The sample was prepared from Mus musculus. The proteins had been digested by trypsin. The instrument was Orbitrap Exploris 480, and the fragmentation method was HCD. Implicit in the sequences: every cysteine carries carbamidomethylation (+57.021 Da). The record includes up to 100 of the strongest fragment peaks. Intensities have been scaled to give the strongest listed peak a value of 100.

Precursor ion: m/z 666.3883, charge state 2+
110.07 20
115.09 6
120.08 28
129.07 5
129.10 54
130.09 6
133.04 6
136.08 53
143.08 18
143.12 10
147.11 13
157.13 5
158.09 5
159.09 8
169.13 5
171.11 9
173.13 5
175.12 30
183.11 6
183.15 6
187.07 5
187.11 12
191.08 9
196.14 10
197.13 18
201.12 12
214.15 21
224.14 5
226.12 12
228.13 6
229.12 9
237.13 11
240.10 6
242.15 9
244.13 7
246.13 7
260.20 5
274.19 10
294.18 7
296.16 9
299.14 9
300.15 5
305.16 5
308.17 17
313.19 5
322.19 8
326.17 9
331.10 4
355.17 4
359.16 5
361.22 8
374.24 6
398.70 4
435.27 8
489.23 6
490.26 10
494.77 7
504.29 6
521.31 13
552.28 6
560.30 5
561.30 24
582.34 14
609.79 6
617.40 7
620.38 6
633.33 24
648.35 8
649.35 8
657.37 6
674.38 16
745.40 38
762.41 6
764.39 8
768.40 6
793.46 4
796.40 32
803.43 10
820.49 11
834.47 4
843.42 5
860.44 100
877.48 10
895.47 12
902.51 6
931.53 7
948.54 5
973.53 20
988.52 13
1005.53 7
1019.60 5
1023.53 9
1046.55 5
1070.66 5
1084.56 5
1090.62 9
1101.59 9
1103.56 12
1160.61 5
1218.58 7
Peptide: QLAAQSLVFNLK [confident]
Modifications: none | Theoretical neutral mass: 1330.7609 Da | Precursor mass error: +0.9 ppm | Organism: Mus musculus
Peaks accounted for: y1 (147.11), y2 (260.20), y3 (374.24), y4 (521.31), y5 (620.38), y7 (820.49), y9 (1019.60), y10 (1090.62), b2 (242.15), b3 (313.19), y1-H2O (129.10), y1-NH3 (130.09), y8-NH3 (931.53), b2-H2O (224.14), b3-NH3 (296.16), b8-H2O (793.46), a2 (214.15), imm(F) (120.08)